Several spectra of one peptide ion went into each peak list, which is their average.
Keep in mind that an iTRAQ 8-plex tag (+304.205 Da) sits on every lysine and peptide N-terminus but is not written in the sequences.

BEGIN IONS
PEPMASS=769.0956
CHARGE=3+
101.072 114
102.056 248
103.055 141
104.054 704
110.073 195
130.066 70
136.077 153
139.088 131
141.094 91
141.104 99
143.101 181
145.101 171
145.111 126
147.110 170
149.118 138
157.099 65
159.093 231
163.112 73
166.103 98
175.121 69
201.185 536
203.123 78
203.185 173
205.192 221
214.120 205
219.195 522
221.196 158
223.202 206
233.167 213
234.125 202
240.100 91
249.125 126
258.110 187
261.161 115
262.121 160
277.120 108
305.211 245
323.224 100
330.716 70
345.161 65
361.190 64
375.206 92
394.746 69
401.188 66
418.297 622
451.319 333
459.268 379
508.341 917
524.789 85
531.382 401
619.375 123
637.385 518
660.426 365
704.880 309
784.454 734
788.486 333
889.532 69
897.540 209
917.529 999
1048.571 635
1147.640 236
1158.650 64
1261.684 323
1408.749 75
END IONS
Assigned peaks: 451.319 -> y1, 508.341 -> y2, 637.385 -> y3, 784.454 -> y4, 897.540 -> y5, 1158.650 -> y7, 418.297 -> b1, 531.382 -> b2, 660.426 -> b3, 788.486 -> b4, 917.529 -> b5, 1048.571 -> b6, 1147.640 -> b7, 1261.684 -> b8, 1408.749 -> b9, 619.375 -> y3-H2O, 889.532 -> a5, 214.120 -> VN internal, 233.167 -> FL-CO internal, 234.125 -> NF-CO internal, 240.100 -> EQ-H2O internal, 249.125 -> FE-CO internal, 258.110 -> EQ internal, 261.161 -> FL internal, 262.121 -> NF internal, 277.120 -> FE internal, 345.161 -> MVN internal, 361.190 -> VNF internal, 375.206 -> NFL internal, 101.072 -> Q immonium, 102.056 -> E immonium, 104.054 -> M immonium, 305.211 -> cleaved tag
Candidates, best first:
  LLEQEMVNFLFEGK (0.99)
Formula: C92[13C]14H169N23[15N]2O29S
Intensity explained: 66%
Protein: Probable Fe(2+)-trafficking protein (yggX, P0A8P3)
Position in protein: 65-78
Taxon: Escherichia coli

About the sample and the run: Origin (species): Escherichia coli. Fragmentation = HCD.